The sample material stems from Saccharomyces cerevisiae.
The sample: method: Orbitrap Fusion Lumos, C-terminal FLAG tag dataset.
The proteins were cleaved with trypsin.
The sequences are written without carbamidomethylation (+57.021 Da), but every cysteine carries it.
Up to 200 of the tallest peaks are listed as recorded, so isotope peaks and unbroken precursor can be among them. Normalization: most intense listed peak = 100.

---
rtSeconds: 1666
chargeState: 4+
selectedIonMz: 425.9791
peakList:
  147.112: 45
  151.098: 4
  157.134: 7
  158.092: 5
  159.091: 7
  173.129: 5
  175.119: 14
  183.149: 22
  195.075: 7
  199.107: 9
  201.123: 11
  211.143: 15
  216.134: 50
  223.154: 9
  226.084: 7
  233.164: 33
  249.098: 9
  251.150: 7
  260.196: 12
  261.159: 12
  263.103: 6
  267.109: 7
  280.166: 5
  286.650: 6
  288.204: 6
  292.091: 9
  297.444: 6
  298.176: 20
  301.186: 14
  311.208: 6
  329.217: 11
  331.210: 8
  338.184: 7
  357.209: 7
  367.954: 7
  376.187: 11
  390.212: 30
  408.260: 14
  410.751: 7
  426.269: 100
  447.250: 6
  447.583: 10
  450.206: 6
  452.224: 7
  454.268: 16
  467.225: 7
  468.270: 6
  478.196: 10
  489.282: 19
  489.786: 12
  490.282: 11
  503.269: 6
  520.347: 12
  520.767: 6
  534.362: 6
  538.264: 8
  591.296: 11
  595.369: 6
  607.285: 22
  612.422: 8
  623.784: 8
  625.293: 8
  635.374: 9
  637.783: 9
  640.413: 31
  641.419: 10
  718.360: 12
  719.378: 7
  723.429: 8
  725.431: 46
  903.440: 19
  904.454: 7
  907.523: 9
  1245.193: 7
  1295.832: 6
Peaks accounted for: y1 +K (147.112) | y2 +L (260.196) | y4 +FI (520.347) | y5 +D (635.374) | y7++ +GK (410.751) | y8 +S (907.523) | y8++ (454.268) | b2-H2O (226.084)
Match: NETQHIASGKDFILK (confidence 0.90)
Mods: none | Precursor mass error: -1.2 ppm | Bond coverage: 6 of 14 | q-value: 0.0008 | Protein match: Ribosome biogenesis protein RLP7 (RLP7, P40693) | Organism: Saccharomyces cerevisiae | Stretches of unproven order: N1-A7, G9-K10, F12-I13
Probably co-isolated: SIHEASYVGWK (3+, m/z 426.21): b2 (201.123) | b3 (338.184) | y3 (390.212) | b4 (467.225) | y4 (489.282) | b5 (538.264) | b6 (625.293)